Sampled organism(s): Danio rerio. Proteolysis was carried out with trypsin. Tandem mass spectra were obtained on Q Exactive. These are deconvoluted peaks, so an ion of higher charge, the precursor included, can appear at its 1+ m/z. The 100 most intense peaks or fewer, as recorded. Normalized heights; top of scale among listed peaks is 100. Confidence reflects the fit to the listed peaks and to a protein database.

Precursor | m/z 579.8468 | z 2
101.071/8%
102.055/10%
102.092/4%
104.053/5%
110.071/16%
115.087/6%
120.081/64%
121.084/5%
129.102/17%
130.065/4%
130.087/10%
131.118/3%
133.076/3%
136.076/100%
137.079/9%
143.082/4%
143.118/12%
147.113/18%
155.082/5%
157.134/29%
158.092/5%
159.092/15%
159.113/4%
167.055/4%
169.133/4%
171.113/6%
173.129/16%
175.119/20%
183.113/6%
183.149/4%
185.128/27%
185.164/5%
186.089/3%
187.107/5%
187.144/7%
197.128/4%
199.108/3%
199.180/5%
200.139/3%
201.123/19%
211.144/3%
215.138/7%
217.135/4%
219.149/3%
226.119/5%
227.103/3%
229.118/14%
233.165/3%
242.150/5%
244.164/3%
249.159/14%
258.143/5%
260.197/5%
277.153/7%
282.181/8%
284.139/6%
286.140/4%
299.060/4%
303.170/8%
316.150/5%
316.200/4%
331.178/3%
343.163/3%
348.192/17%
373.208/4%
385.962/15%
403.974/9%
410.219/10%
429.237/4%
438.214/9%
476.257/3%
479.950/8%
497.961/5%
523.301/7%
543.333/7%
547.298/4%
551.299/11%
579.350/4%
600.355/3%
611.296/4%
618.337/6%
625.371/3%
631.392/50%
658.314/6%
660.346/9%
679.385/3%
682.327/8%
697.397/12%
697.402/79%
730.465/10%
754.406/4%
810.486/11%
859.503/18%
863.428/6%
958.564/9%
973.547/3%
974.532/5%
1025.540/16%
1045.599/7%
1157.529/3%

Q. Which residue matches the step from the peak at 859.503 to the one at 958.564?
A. The match is valine (V): gap 99.061, residue mass 99.068.

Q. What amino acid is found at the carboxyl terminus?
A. Arginine, R.

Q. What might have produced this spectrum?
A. LSVEVPVLFR, 0.99

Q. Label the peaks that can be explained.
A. y1 (175.119), y5 (631.392), y5 2+ (316.200), y6 (730.465), y7 (859.503), y8 (958.564), y9 (1045.599), y9 2+ (523.301), b2 (201.123), b4 (429.237), y1-NH3 (158.092), b2-H2O (183.113), b3-H2O (282.181), a2 (173.129), internal SVE (316.150), immonium E (102.055), immonium F (120.081), immonium F M+1 (121.084)

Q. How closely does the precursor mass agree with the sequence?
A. That is an error of -1.6 ppm, since the calculated m/z is 579.8477.

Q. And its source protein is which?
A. Nardilysin (nrd1a, A0AC58HPQ1), residues 821 to 830.